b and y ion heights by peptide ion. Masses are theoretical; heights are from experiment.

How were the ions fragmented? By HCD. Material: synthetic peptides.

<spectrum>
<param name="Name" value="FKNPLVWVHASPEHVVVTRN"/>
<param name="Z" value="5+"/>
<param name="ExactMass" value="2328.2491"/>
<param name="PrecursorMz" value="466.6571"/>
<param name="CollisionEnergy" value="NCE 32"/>
<mz>133.061 276.171 390.210 390.214 412.741 449.237 482.260 487.266 489.278 525.788 544.286 569.304 577.309 588.346 600.350 604.823 673.352 687.415 722.886 753.399 815.926 824.474 1050.569 1137.601 1208.638</mz>
<intensity>7 28 72 72 22 39 17 25 46 14 17 12 18 100 11 27 48 48 16 3 6 7 15 11 8</intensity>
<assignment>"y1" "b2" "y3" "b3" "y7^2" "y12^3" "y13^3" "b4" "y4" "y9^2" "y14^3" "y10^2" "y15^3" "y5" "b5" "y11^2" "y12^2" "y6" "y13^2" "b13^2" "y14^2" "y7" "y9" "y10" "y11"</assignment>
</spectrum>

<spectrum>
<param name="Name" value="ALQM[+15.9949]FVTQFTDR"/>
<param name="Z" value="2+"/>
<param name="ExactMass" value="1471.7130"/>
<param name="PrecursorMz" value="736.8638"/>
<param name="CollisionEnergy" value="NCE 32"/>
<mz>175.119 185.128 290.146 313.187 391.194 460.222 538.262 607.291 644.803 666.321 706.359 767.368 866.437 1013.505 1160.541 1288.599</mz>
<intensity>35 17 7 26 18 12 27 8 3 23 3 100 62 67 24 5</intensity>
<assignment>"y1" "b2" "y2" "b3" "y3" "b4" "y4" "b5" "y10^2" "y5" "b6" "y6" "y7" "y8" "y9" "y10"</assignment>
</spectrum>

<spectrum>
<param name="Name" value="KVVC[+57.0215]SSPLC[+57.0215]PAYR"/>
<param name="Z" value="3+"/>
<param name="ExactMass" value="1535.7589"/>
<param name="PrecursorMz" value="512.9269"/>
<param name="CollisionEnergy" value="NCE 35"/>
<mz>175.119 253.640 327.239 333.655 338.182 379.697 409.219 438.723 487.270 506.272 574.302 600.299 661.334 666.303 871.471 876.440</mz>
<intensity>50 13 3 6 4 3 12 7 3 100 5 3 26 35 21 8</intensity>
<assignment>"y1" "y4^2" "b3" "y5^2" "y2" "b7^2" "y3" "y7^2" "b4" "y4" "b5" "b11^2" "b6" "y5" "b8" "y7"</assignment>
</spectrum>

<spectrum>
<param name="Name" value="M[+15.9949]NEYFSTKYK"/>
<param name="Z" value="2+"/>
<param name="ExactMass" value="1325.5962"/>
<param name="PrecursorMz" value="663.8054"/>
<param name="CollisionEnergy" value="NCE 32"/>
<mz>147.113 262.086 310.176 391.128 438.271 626.351 773.419 936.483 1065.525</mz>
<intensity>80 75 100 79 39 92 91 91 61</intensity>
<assignment>"y1" "b2" "y2" "b3" "y3" "y5" "y6" "y7" "y8"</assignment>
</spectrum>

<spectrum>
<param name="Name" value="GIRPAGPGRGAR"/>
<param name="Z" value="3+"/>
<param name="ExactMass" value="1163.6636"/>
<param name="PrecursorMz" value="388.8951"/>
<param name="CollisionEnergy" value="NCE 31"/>
<mz>171.113 175.119 246.156 276.666 303.178 307.180 327.214 335.691 371.209 419.736 431.754 460.265 495.304 495.783 552.325 706.399</mz>
<intensity>7 8 1 3 11 2 12 4 7 100 4 2 6 5 28 1</intensity>
<assignment>"b2" "y1" "y2" "b6^2" "y3" "y6^2" "b3" "y7^2" "y8^2" "y9^2" "b9^2" "b10^2" "b5" "b11^2" "b6" "b8"</assignment>
</spectrum>

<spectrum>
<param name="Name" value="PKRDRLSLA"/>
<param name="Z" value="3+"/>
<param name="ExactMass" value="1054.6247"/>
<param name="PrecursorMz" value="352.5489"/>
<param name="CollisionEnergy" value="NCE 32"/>
<mz>203.139 226.155 249.145 327.196 383.738 415.746 427.254 479.793 483.796 497.283 559.356 674.383 853.500</mz>
<intensity>4 2 3 28 11 9 100 68 21 12 5 4 7</intensity>
<assignment>"y2" "b2" "b4^2" "b5^2" "b6^2" "y7^2" "b7^2" "y8^2" "b8^2" "b4" "y5" "y6" "b7"</assignment>
</spectrum>

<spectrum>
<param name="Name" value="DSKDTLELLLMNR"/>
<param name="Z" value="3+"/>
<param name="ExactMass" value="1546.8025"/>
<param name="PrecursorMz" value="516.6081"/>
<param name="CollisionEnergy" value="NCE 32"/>
<mz>175.119 203.066 267.147 289.162 323.689 331.161 395.185 420.202 446.188 451.727 508.269 533.286 547.236 646.370 660.320 673.379 759.455 789.362 888.497 902.447 1015.531</mz>
<intensity>12 1 5 11 1 2 5 67 6 2 2 100 9 45 11 1 15 33 4 27 6</intensity>
<assignment>"y1" "b2" "y4^2" "y2" "y5^2" "b3" "b7^2" "y3" "b4" "b8^2" "b9^2" "y4" "b5" "y5" "b6" "y11^2" "y6" "b7" "y7" "b8" "b9"</assignment>
</spectrum>

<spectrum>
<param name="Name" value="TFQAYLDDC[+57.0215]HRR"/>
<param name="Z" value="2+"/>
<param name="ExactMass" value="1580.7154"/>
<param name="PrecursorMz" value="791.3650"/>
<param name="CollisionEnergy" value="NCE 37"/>
<mz>175.119 249.123 331.220 377.182 448.219 468.279 486.227 567.759 603.278 611.282 628.310 667.307 740.841 743.337 858.364 954.420 971.448 1205.548 1333.607</mz>
<intensity>100 53 6 52 41 8 8 9 16 53 49 14 11 29 8 42 11 9 6</intensity>
<assignment>"y1" "b2" "y2" "b3" "b4" "y3" "y7^2" "y8^2" "y9^2" "b5" "y4" "y10^2" "y11^2" "y5" "y6" "b8" "y7" "y9" "y10"</assignment>
</spectrum>

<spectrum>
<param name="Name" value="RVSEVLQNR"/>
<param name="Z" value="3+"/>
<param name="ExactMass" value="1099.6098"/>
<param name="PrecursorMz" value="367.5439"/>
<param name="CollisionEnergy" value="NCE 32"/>
<mz>175.119 256.177 265.656 289.162 343.209 417.220 472.251 530.305 571.320 629.373 684.404</mz>
<intensity>27 6 2 16 11 59 100 40 35 3 2</intensity>
<assignment>"y1" "b2" "y4^2" "y2" "b3" "y3" "b4" "y4" "b5" "y5" "b6"</assignment>
</spectrum>